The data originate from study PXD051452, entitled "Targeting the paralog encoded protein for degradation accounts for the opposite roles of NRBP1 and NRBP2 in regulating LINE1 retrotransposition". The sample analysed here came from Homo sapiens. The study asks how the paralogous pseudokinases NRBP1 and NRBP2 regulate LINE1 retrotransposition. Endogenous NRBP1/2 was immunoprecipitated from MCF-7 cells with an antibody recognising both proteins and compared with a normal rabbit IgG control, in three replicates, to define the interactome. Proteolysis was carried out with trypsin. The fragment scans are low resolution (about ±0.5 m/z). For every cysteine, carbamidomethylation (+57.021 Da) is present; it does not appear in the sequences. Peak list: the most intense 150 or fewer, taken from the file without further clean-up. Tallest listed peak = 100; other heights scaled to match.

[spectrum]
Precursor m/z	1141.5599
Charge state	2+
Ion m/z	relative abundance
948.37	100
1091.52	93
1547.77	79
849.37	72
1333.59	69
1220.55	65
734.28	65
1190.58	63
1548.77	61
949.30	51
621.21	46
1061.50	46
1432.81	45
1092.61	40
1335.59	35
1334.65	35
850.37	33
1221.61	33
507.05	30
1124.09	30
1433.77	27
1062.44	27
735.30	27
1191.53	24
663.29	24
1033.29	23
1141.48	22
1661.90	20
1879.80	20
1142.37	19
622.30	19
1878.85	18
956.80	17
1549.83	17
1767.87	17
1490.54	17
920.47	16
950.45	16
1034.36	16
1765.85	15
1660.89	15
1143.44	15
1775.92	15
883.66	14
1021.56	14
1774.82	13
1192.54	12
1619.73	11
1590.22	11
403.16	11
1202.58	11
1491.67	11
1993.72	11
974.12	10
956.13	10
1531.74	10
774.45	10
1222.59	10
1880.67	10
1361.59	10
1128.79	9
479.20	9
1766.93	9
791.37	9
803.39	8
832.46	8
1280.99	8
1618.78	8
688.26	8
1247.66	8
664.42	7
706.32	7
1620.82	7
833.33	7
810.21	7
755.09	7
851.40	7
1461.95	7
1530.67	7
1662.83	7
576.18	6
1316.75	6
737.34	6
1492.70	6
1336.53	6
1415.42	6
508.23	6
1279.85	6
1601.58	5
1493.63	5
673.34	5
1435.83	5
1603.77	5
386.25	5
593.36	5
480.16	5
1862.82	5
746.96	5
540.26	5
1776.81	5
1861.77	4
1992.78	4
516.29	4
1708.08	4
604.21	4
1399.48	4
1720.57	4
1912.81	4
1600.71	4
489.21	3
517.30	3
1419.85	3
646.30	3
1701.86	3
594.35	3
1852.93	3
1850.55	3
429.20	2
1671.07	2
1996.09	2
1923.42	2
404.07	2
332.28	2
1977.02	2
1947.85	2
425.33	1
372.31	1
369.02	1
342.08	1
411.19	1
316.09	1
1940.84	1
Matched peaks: 663.29 y5+, 1092.61 y10+, 1334.65 y13+, 1433.77 y14+, 1661.90 y16+, 621.21 b5+, 849.37 b7+, 948.37 b8+, 1190.58 b11+, 1247.66 b12+, 1619.73 b16+, 646.30 y5-NH3+, 1316.75 y13-H2O+, 604.21 b5-NH3+, 593.36 a5+, 920.47 a8+, 622.30 b5+ M+1, 664.42 y5+ M+1, 850.37 b7+ M+1, 949.30 b8+ M+1, 1191.53 b11+ M+1, 1335.59 y13+ M+1, 1620.82 b16+ M+1, 1662.83 y16+ M+1
Sequence: (+26.02)-QDGM(+15.99)FDLVANGGASLTLVFER 35%; alternatively something unlisted 65%